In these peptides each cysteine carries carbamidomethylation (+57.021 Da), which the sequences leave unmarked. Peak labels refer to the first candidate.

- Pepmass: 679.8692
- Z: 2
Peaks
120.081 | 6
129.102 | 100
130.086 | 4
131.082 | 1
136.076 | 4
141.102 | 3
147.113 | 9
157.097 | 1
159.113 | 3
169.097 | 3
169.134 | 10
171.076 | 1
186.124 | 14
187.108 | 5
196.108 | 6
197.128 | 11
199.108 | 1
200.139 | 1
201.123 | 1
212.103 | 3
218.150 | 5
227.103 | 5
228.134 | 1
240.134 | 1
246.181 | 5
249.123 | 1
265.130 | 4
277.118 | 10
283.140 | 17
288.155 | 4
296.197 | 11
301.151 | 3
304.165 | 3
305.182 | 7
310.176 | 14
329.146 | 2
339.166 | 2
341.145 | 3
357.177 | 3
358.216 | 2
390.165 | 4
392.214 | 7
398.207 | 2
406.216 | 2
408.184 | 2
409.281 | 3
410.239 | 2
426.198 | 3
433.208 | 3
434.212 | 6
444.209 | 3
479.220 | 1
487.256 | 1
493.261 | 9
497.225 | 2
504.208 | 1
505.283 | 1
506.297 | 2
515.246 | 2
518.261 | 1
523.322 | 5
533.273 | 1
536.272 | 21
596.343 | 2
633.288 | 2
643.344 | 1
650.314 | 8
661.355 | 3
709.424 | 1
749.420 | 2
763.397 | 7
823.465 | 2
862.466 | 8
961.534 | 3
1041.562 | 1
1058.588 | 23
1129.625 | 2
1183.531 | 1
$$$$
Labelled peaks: 147.113 -> y1, 310.176 -> y2, 536.272 -> y4, 650.314 -> y5, 763.397 -> y6, 862.466 -> y7, 961.534 -> y8, 1058.588 -> y9, 301.151 -> b3, 398.207 -> b4, 596.343 -> b6, 709.424 -> b7, 823.465 -> b8, 129.102 -> y1-H2O, 130.086 -> y1-NH3, 518.261 -> y4-H2O, 633.288 -> y5-NH3, 1041.562 -> y9-NH3, 283.140 -> b3-H2O, 296.197 -> int(PVV), 341.145 -> int(NPE), 390.165 -> int(PEY), 409.281 -> int(PVVI), 504.208 -> int(NPEY), 523.322 -> int(PVVIN), 136.076 -> immonium Y
Peptide matches: {"DGKPVVINPEYK": "99%"}
PTMs: none
Chemical formula: C62H99N15O19
Theoretical neutral mass: 1357.7242 Da
Bonds covered: 8 of 11
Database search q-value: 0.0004
Source protein: Signal recognition particle 14 kDa protein (LOC118275835, A0A2H1WYW6)
Residues: 43-54
Organism: Spodoptera frugiperda
Order taken from the database: D1-K3, P9-E10

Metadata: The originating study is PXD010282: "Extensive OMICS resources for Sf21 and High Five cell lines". Organisms in this study: Spodoptera frugiperda and Trichoplusia ni. Sample conditions: strain: Sf21; material: cells; extract: tryptic peptides, high pH reversed-phase prefractionated; method: MaxQuant Andromeda peak list, HCD FTMS. The protease here was trypsin. Multiply charged fragments may be listed at their singly charged m/z, since the data were charge-deconvoluted.